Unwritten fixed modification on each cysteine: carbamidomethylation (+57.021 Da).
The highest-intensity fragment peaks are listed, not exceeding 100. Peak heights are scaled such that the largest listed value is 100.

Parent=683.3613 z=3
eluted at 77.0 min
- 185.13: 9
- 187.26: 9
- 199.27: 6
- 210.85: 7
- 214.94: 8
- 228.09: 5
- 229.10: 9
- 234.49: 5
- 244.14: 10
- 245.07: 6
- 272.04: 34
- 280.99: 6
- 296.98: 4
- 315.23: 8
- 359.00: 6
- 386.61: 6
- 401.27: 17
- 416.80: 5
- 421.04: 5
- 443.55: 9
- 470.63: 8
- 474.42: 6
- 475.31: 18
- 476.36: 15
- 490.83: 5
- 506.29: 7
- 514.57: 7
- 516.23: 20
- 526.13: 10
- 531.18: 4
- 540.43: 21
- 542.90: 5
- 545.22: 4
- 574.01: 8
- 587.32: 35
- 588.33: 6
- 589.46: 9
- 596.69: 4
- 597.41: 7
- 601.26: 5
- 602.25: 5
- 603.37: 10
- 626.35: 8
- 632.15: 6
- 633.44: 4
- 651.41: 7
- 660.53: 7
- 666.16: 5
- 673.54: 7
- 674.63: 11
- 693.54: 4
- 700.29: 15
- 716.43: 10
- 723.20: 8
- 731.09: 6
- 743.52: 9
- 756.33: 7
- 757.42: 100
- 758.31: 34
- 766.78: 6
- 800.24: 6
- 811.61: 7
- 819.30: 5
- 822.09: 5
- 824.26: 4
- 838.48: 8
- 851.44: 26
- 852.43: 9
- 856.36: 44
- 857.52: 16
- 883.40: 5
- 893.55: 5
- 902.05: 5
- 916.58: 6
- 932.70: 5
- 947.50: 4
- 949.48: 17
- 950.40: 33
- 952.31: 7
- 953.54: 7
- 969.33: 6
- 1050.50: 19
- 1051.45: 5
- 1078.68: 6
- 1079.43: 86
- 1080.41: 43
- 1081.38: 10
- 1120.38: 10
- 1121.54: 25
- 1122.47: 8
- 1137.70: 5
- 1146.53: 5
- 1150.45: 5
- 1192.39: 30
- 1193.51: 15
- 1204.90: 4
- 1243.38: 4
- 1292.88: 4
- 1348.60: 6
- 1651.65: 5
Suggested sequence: GVLHVSEEVEIVGLADEPR - 0.99
Modified residues: none
Chemical formula: C89H146N24O31
Calculated monoisotopic mass: 2047.0586 Da
Error: +1.7 ppm
Cleavages seen: 11 of 18
From protein: Elongation factor Tu (tuf, E8RK92)
Residues: 237-255
Explained peaks: y2 (272.04), y3 (401.27), b5 (506.29), y4 (516.23), b10 2+ (540.43), y5 (587.32), y5 isotope (588.33), b11 2+ (596.69), b13 2+ (674.63), y6 (700.29), y7 (757.42), y7 isotope (758.31), b15 2+ (766.78), b8 (851.44), b8 isotope (852.43), y8 (856.36), y8 isotope (857.52), b9 (950.40), y9 (969.33), b10 (1079.43), b10 isotope (1080.41), b11 (1192.39), b11 isotope (1193.51), b13 (1348.60)

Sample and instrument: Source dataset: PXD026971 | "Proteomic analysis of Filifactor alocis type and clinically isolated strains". The sample was sourced from Filifactor alocis. Sample conditions: material: cells; medium: fastidious anaerobe agar; time: 3 days; extract: tryptic digest (PreOmics iST). The enzyme used for digestion was trypsin. The mass spectrometer used was Orbitrap Fusion, with HCD as the fragmentation method. MS2 resolution: low (0.5 m/z tolerance).